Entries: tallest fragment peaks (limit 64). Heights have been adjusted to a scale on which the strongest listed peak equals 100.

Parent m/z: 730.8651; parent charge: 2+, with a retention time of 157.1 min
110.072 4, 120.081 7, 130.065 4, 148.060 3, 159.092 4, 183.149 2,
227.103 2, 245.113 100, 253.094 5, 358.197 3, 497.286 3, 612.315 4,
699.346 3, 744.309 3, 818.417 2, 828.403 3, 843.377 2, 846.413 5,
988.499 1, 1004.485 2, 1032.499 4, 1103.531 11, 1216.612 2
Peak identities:
110.072 imm. H
120.081 imm. F
148.060 y1
159.092 imm. W
227.103 y2-H2O
245.113 y2
253.094 int(HD)
358.197 y3
497.286 b4
612.315 b5
699.346 b6
818.417 a7
828.403 b7-H2O
846.413 b7
1032.499 b8
1103.531 b9
1216.612 b10
Peptide candidates:
  FLVHDSFWALPE: 99%
Molecular formula: C72H97N15O18
Monoisotopic mass: 1459.7136 Da
Precursor error: +1.4 ppm
Matched intensity: 92%
Cleavages seen: 8 of 11
Protein match: Basement membrane-specific heparan sulfate proteoglycan core protein (HSPG2, P98160)
Location: 589-600
Protein's organism: Homo sapiens
Measured neutral mass: 1459.716 Da

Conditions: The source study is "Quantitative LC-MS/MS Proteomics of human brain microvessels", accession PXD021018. Organism: Homo sapiens. Experimental condition: material: brain microvessels; extract: tryptic peptides (FASP). The proteins underwent trypsin digestion. Acquisition details: instrument Q Exactive HF, fragmentation HCD.